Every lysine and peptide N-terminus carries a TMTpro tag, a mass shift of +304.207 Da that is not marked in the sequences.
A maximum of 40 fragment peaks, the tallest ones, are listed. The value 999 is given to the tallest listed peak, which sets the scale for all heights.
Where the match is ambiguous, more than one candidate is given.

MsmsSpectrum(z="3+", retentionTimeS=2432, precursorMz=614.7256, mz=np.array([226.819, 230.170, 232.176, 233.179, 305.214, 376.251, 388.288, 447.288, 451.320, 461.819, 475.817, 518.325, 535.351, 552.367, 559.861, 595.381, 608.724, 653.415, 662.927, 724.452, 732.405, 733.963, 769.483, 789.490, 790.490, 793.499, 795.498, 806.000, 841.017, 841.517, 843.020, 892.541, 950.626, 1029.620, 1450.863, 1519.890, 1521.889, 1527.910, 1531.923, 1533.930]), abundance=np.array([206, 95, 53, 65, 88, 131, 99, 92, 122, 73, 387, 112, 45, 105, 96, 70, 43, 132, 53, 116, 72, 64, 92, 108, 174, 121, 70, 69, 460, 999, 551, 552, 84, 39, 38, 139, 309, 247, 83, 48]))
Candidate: AAAKPAATTK
Posterior probability: 99%
Alternative assignments: none
PTMs: only the fixed ones; Molecular formula: C64[13C]21H147N15[15N]6O22; Calculated mass: 1841.1556 Da; Bonds covered: 8 of 9; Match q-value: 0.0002; From protein: Putative actin-binding protein (Bd0697, Q6MPZ1); Residues: 140-149; Protein's organism: Bdellovibrio bacteriovorus; Observed mass: 1841.155 Da
Peak assignments:
mz,ion
451.32,y_1
552.37,y_2
653.42,y_3
724.45,y_4
892.54,y_6
662.93,y_7++
733.96,y_9++
376.25,b_1
447.29,b_2
518.33,b_3
950.63,b_4
475.82,b_4++
559.86,b_6++
595.38,b_7++
608.72,parent-H2O+++
305.21,intact tag

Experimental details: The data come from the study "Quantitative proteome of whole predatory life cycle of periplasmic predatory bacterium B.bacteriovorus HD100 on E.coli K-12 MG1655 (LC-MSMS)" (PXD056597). In terms of species, the sample is from Bdellovibrio bacteriovorus HD100. Sample conditions: strain: HD100 and K-12 MG1655; material: cell pellet; genotype: wild type; medium: Ca/HEPES buffer. Digestion was done with trypsin. The instrument used was Orbitrap Fusion Lumos.